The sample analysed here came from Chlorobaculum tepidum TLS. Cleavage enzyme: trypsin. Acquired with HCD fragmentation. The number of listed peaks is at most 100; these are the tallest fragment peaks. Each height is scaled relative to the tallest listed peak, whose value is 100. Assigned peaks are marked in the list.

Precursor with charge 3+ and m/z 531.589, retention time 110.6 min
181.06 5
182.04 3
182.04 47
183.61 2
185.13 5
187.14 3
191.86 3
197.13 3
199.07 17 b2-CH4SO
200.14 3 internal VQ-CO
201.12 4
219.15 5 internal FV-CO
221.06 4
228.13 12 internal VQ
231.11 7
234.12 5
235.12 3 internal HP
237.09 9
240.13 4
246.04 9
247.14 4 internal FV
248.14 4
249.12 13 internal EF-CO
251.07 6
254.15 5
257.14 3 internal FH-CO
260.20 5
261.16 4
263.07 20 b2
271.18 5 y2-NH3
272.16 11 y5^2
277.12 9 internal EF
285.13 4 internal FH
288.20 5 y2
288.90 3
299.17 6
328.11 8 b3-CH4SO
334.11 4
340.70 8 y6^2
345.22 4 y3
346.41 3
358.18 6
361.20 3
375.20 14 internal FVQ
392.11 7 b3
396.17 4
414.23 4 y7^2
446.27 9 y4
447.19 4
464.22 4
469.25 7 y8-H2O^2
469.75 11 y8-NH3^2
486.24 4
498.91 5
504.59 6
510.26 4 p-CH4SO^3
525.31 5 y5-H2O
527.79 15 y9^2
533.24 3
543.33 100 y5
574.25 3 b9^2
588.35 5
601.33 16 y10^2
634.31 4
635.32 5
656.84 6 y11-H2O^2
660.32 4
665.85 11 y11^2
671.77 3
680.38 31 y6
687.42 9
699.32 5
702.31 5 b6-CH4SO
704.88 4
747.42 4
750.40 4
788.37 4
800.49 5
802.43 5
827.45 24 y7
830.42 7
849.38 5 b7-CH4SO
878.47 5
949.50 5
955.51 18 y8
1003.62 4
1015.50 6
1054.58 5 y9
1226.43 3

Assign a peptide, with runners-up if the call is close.
DM(+15.99)EFVQFHPTGLR [0.99]

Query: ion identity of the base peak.
The signal at m/z 543.33 is annotated y5: the last 5 residues (PTGLR), charge 1+.

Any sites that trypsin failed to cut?
Count: 0.

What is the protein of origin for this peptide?
succinate dehydrogenase (CT2042, Q8KAV9), residues 227 to 239.